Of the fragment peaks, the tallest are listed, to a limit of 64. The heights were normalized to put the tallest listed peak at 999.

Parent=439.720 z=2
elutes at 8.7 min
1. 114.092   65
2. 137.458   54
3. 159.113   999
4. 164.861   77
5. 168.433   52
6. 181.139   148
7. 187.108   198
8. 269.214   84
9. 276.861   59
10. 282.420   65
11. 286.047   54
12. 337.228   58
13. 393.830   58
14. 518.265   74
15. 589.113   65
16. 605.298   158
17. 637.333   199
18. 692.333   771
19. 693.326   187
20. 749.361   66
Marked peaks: a2+ (159.113); y6+ (692.333); b2+ (187.108); y5+ (605.298); y1+ (181.139); y4+ (518.265)
Proposed peptide: SVSSSSYR(+6), 0.99
Chemical formula: C29[13C]6H57N11O15
Backbone bonds with an ion: 4 of 7
Species: Homo sapiens

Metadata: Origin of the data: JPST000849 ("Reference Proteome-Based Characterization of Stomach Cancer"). Organism(s): Homo sapiens. Experimental condition: strain: MKN-74; material: cells; health: stomach cancer; fraction: fraction 7. Proteolysis: trypsin. Instrument: Q Exactive; fragmentation: HCD.